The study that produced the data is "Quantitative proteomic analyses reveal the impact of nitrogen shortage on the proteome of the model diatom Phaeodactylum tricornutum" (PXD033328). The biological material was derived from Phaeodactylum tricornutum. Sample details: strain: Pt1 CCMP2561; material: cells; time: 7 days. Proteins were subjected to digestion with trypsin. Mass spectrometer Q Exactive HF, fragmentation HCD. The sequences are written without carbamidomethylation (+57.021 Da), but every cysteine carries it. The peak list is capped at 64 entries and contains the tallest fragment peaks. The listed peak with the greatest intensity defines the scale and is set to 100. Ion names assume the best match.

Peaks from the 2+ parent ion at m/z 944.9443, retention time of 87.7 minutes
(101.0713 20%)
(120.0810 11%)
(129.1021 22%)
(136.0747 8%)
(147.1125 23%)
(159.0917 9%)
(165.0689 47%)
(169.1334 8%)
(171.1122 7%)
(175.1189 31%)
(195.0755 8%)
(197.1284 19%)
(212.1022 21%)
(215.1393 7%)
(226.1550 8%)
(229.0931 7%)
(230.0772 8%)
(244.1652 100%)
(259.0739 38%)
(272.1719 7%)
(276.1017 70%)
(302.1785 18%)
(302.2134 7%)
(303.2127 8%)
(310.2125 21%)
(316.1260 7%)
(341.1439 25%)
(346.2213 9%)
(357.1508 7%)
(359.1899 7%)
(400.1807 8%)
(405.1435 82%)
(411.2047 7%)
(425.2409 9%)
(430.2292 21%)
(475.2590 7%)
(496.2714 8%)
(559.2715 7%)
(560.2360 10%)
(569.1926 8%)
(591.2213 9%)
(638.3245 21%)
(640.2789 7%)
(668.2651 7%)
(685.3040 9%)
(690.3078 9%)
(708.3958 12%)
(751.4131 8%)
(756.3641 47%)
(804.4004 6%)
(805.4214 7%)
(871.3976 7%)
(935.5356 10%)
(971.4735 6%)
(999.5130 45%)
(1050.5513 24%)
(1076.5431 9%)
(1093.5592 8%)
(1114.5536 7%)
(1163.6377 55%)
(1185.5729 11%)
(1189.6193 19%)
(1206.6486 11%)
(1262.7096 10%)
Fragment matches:
147.11,y1+
244.17,y2+
359.19,y3+
430.23,y4+
559.27,y5+
690.31,y6+
999.51,y9+
1114.55,y10+
1185.57,y11+
276.10,b2+
405.14,b3+
591.22,b4+
129.10,y1-H2O+
226.16,y2-H2O+
212.10,b2-CH4SO+
259.07,b2-NH3+
341.14,b3-CH4SO+
310.21,int. PVL
425.24,int. DPVL
101.07,imm(Q)
159.09,imm(W)
Best hit: M[+15.9949]QEWLADPVLMEADPK (prob. 0.99)
Modified residues: oxidation on M1 | Molecular formula: C83H129N19O27S2 | Calculated mass: 1887.8747 Da | Matched intensity: 51% | Backbone bonds with an ion: 12 of 15 | Species: Phaeodactylum tricornutum | Residues the ladder does not order: M1-Q2, P8-L10